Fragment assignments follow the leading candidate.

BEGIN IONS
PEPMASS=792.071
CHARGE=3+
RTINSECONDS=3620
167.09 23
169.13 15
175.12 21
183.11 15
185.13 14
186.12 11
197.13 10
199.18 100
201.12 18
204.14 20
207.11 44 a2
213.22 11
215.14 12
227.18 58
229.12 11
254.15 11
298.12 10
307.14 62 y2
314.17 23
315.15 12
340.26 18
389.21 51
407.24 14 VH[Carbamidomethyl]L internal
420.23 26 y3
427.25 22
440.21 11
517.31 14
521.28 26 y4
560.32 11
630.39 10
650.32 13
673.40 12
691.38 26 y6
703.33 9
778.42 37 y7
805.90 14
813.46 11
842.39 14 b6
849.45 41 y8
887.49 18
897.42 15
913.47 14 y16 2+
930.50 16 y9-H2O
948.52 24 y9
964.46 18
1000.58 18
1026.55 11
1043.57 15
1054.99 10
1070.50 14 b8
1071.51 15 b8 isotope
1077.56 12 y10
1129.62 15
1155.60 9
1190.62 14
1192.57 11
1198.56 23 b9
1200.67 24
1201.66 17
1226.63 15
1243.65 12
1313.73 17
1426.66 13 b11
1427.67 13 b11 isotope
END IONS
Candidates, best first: {"AYWQVH[Carbamidomethyl]LDQVEVASGLTLC[Carbamidomethyl]K": "65%", "[Carbamidomethyl]-AYWQVHLDQVEVASGLTLC[Carbamidomethyl]K": "10%"}
Same sequence; the site is what is uncertain.
Precursor neutral mass: 2373.191 Da

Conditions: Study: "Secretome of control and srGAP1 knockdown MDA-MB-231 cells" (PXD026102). The sample under study is from Homo sapiens. Experimental condition: strain: MDA-MB-231; material: conditioned medium (secretome); health: breast cancer; time: 48 h conditioning. The digestion used trypsin. The instrument in this experiment was Q Exactive HF.